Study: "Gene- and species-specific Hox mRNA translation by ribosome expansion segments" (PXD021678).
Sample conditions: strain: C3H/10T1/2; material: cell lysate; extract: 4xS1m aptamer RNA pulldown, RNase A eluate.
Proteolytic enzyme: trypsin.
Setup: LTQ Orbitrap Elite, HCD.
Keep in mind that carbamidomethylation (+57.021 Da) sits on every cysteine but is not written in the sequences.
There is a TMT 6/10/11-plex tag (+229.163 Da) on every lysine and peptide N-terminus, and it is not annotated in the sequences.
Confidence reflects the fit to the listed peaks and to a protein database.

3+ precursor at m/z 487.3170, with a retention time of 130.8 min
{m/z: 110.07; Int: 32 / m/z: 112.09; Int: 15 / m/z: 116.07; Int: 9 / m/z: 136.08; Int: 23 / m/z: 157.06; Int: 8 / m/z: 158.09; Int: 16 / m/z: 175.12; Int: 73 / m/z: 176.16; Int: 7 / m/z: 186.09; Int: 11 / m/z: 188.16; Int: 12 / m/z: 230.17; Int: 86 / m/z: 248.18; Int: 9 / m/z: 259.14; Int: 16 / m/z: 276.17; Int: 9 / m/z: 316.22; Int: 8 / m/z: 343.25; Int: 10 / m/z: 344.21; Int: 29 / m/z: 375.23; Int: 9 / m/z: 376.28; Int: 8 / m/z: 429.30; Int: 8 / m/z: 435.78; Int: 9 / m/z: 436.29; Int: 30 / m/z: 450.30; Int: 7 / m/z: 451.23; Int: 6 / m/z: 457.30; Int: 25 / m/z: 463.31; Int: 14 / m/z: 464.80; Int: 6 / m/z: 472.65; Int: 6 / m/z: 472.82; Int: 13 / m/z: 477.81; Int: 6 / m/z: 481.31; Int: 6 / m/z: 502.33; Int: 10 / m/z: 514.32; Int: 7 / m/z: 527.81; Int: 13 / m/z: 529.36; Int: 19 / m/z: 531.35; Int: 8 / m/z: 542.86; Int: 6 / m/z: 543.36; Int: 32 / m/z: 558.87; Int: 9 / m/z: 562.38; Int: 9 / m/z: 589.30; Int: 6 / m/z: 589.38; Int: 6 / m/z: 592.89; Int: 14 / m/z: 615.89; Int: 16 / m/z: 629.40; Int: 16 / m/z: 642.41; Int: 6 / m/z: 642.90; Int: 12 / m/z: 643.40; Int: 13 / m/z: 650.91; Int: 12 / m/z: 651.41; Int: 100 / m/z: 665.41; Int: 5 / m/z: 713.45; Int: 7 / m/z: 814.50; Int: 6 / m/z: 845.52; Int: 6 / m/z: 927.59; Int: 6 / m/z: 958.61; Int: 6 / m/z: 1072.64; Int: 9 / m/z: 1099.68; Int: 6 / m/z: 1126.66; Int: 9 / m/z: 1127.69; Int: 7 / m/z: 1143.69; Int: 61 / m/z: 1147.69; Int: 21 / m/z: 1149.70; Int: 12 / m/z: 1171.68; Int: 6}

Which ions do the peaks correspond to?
[(175.12, "y1 +R"), (276.17, "y2 +T"), (375.23, "y3 +V"), (502.33, "y7^2"), (558.87, "y8^2 +I"), (344.21, "b1 +N"), (457.30, "b2 +I"), (514.32, "b3 +G"), (436.29, "b4^2 +K"), (543.36, "b6^2 +TL"), (592.89, "b7^2 +V"), (158.09, "y1-NH3"), (259.14, "y2-NH3"), (477.81, "b5-H2O^2"), (316.22, "a1"), (429.30, "a2"), (481.31, "p-H2O^3"), (112.09, "imm. R-NH3"), (230.17, "tag ion")]

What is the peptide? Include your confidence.
1. NIGKTLVTR (99%)

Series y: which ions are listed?
y1, y2, y3, y7 and y8.

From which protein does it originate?
Small ribosomal subunit protein eS1 (Rps3a, P97351), residues 43 to 51 (other genes whose proteins hold it: 1).

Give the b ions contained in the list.
b1, b2, b3, b4, b6 and b7.